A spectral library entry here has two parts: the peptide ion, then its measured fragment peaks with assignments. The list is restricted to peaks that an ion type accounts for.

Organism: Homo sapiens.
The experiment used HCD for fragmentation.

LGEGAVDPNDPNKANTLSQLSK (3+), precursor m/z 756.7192
102.056;0.15 immonium E
129.102;0.26 y1-18
143.118;0.14 a2
147.113;0.10 y1
171.113;0.36 b2
187.072;0.18 GE internal
212.103;0.11 PN internal
234.145;0.21 y2
244.093;0.22 GEG internal
287.136;0.09 ANT internal
300.156;0.10 b3
315.131;0.16 GEGA internal
327.131;0.29 DPN internal
347.229;0.13 y3
400.218;0.11 ANTL internal
442.158;0.13 DPND internal
562.322;0.17 y5
650.865;0.26 y12^2
805.417;0.15 y15-17^2
813.927;1.00 y15^2
871.441;0.27 y16^2
890.500;0.11 y8
920.978;0.14 y17^2
956.502;0.10 y18^2
961.538;0.15 y9
985.004;0.20 y19^2
1078.042;0.10 y21^2
1300.727;0.24 y12
Confidence in the match: confident, 99%

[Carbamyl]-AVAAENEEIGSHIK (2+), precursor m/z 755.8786
102.055;0.07 immonium E
110.071;0.18 immonium H
115.050;0.18 b1
129.102;0.08 y1-18
143.081;0.08 AA internal
143.118;0.12 VA-28 internal
147.113;0.13 y1
171.113;0.19 VA internal
186.124;0.09 a2
214.119;1.00 b2
216.098;0.21 EN-28 internal
242.150;0.12 VAA internal
244.093;0.12 EN internal
251.150;0.11 HI internal
272.123;0.06 AAE internal
282.120;0.09 GSH internal
285.156;0.77 b3
356.192;0.16 b4
395.206;0.09 IGSH internal
397.256;0.24 y3
484.290;0.07 y4
541.309;0.33 y5
654.393;0.16 y6
783.441;0.10 y7
894.469;0.07 y8-18
912.478;0.12 y8
1026.525;0.20 y9
1137.560;0.06 y10-18
1155.561;0.10 y10
1226.601;0.22 y11
1297.643;0.11 y12
Confidence in the match: confident, 99%

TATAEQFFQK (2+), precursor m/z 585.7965
120.082;0.15 immonium F
129.103;0.16 y1-18
130.087;0.11 y1-17
145.098;1.00 a2
147.114;0.23 y1
155.083;0.07 b2-18
173.093;0.82 b2
256.131;0.15 b3-18
257.162;0.11 y2-18
258.147;0.19 y2-17
274.141;0.13 b3
275.173;0.15 y2
276.134;0.07 QF internal
327.169;0.12 b4-18
422.243;0.27 y3
490.749;0.11 y8-18^2
526.269;0.09 y9-18^2
569.313;0.28 y4
576.792;0.10 parent-18^2
577.285;0.11 parent-17^2
680.346;0.14 y5-17
697.371;0.25 y5
808.408;0.08 y6-18
826.414;0.51 y6
897.452;0.44 y7
998.500;0.62 y8
Confidence in the match: confident, 99%